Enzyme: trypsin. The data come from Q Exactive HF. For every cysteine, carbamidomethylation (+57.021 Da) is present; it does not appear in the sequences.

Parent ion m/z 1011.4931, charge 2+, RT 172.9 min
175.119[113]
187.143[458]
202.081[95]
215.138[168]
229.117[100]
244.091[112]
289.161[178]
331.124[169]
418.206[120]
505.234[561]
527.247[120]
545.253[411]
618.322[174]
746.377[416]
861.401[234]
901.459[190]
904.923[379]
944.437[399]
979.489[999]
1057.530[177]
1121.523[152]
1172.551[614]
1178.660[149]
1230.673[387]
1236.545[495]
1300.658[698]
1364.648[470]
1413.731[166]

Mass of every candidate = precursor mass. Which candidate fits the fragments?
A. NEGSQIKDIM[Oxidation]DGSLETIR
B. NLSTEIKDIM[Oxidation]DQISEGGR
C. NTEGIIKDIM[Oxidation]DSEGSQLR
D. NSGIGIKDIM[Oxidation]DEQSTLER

(B)
Matched ions (b and y): 2 for A, 12 for B, 1 for C and 2 for D.

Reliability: 99%
Identified fragments: 175.12 y1, 289.16 y3, 418.21 y4, 505.23 y5, 618.32 y6, 746.38 y7, 861.40 y8, 1121.52 y10, 1236.55 y11, 1364.65 y12, 545.25 b5, 901.46 b8, 944.44 y9-CH4SO, 1057.53 y10-CH4SO, 1172.55 y11-CH4SO, 1413.73 y13-CH4SO, 527.25 b5-H2O, 979.49 p-CH4SO 2+, 229.12 int(DI), 244.09 int(DQ), 331.12 int(SEGG)